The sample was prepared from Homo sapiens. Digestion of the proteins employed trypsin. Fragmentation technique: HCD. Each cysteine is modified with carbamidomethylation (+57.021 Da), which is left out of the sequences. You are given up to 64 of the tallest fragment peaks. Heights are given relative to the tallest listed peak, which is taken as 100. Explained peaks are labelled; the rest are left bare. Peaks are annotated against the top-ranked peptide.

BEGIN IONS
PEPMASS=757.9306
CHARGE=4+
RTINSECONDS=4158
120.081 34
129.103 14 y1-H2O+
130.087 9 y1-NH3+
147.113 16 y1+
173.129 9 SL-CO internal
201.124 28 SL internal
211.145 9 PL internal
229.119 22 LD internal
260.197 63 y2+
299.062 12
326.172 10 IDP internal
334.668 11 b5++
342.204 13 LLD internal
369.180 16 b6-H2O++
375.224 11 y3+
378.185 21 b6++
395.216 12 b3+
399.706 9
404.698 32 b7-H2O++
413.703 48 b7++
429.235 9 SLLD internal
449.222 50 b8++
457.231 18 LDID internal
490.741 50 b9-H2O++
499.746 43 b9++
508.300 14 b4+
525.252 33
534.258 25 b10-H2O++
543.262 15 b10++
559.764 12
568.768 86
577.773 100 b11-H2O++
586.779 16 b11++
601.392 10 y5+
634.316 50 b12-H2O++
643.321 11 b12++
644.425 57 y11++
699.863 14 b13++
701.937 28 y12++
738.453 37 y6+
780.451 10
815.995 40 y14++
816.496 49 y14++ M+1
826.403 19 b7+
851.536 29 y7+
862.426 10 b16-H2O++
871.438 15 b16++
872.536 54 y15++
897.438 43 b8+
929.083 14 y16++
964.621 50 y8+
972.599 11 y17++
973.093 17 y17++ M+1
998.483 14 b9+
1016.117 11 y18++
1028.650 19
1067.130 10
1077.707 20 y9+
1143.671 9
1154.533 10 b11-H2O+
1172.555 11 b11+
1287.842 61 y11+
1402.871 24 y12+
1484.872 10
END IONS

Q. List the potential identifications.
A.
  RTHLCSAATSSLLDIDPLILIHLLDLK [near certain, 99%]

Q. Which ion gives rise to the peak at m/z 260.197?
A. At m/z 260.197: y2+, corresponding to the last 2 residues (LK), charge 1+.

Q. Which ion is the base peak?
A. Identity of m/z 577.773: b11-H2O++ - the first 11 residues (RTHLCSAATSS), charge 2+ after loss of water.

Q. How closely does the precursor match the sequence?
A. The deviation from the calculated m/z of 757.9270 is +4.7 ppm.